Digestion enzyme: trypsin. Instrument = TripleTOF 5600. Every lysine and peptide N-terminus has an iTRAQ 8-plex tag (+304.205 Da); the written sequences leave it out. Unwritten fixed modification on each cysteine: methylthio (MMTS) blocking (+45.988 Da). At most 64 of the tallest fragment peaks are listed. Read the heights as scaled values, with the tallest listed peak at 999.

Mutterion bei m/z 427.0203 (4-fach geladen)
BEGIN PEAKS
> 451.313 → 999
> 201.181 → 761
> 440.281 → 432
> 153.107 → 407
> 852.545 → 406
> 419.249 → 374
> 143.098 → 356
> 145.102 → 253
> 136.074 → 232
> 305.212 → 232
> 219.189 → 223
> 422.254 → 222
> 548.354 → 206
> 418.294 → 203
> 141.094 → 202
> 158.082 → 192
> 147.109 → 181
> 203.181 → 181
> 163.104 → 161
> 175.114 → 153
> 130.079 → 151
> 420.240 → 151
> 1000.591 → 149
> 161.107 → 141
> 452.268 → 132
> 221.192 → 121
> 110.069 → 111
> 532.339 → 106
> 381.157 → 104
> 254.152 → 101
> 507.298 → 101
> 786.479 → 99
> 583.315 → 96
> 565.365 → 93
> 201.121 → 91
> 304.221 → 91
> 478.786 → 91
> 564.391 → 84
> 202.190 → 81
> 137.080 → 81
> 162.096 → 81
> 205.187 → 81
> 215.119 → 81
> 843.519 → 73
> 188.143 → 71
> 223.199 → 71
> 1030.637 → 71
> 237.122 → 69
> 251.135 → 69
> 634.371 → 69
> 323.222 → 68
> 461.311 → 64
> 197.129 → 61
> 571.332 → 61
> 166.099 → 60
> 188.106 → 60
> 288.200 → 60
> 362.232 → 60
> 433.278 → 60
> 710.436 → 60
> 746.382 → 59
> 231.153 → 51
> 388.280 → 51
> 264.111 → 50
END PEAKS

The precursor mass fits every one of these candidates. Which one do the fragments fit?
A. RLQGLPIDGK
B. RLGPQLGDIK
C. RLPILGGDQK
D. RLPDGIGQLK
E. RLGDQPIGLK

Candidate D.

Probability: 0.99
Peak labels: {"305.21": "cleaved tag", "422.25": "b5++", "451.31": "y1", "461.31": "b1", "478.79": "b6++", "507.30": "b7++", "564.39": "y2", "571.33": "b8++", "786.48": "b4"}